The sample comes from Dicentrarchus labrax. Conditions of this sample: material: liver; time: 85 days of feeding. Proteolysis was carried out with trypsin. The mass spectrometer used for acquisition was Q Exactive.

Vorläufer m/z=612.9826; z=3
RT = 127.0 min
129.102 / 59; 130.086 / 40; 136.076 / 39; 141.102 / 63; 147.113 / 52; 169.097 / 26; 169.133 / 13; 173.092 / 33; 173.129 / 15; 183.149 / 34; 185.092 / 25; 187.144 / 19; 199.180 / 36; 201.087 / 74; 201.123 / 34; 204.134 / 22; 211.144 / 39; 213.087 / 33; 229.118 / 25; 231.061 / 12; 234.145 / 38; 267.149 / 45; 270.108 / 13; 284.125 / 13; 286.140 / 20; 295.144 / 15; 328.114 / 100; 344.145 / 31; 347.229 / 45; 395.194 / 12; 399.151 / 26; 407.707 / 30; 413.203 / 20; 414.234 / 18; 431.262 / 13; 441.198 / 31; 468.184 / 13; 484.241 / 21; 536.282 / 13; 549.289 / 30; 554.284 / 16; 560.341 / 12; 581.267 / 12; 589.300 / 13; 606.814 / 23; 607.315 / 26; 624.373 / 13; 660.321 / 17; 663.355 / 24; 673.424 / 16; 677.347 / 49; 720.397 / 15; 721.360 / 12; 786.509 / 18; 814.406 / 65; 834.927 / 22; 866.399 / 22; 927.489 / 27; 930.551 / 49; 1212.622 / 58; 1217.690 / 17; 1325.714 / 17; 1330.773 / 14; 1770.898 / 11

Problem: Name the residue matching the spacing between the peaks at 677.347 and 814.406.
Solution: The gap comes to 137.059. The residue that fits is histidine (H), residue mass 137.059.

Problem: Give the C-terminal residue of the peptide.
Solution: K (lysine).

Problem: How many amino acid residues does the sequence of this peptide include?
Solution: A total of 17 residues.

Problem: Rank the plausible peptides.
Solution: {"APDDLIGDILHQSDLSK": "firm, 99%"}

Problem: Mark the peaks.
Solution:
y1-H2O 129.102
y1-NH3 130.086
a2 141.102
y1 147.113
b2 169.097
y2 234.145
b3 284.125
int. IGD 286.140
int. PDD 328.114
int. DDL 344.145
y3 347.229
b4 399.151
y7 2+ 407.707
int. PDDL 441.198
int. HQSD 468.184
y5 549.289
int. PDDLI 554.284
y16 3+ 589.300
y11 2+ 606.814
y11 2+ isotope 607.315
y6-NH3 660.321
y12 2+ 663.355
y6 677.347
y7 814.406
y15 2+ 834.927
y8 927.489
y11 1212.622
y12 1325.714